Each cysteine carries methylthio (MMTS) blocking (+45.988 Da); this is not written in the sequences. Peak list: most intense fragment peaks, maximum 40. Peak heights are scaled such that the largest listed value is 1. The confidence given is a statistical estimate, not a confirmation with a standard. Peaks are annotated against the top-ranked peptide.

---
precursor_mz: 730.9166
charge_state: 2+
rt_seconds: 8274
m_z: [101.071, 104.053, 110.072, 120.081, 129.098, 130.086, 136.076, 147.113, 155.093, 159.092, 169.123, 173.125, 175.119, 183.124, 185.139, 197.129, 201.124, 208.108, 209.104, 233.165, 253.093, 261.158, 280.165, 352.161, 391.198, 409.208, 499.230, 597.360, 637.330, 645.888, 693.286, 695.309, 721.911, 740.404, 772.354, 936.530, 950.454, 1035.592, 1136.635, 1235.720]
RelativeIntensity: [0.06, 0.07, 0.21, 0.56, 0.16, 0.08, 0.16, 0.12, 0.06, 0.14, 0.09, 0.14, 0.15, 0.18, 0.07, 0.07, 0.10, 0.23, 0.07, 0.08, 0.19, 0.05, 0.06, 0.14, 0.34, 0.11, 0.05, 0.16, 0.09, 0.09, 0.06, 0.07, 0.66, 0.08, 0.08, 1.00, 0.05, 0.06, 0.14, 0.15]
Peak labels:
| m/z | ion |
|---|---|
| 101.071 | a1 |
| 120.081 | imm(F) |
| 175.119 | y1 |
| 197.129 | internal-PV |
| 201.124 | internal-VT |
| 208.108 | b2-H2O |
| 233.165 | internal-FI-CO |
| 261.158 | internal-FI |
| 409.208 | b4-NH3 |
| 721.911 | precursor-H2O++ |
| 740.404 | y6 |
| 936.530 | y8 |
| 1035.592 | y9 |
| 1136.635 | y10 |
| 1235.720 | y11 |
Candidate peptides:
  QPVTVPVSAFIFR 0.99
Modified residues: none | Calculated monoisotopic mass: 1459.8187 Da | Share of listed intensity explained: 55% | From protein: Enoyl-[acyl-carrier-protein] reductase, mitochondrial (MECR, A0A8V0YNQ7) | Organism: Gallus gallus | Neutral mass: 1459.819 Da | Residues the ladder does not order: Q1-P2, P6-V7, S8-F12

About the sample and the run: Species: Gallus gallus. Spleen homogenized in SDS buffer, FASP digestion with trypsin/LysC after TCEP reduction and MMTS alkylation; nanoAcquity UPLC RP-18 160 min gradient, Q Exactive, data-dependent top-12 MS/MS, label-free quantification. Conditions of this sample: strain: specific-pathogen-free White Leghorn; material: spleen; time: 4 days post-infection. The sample was digested using trypsin. MS used: Q Exactive.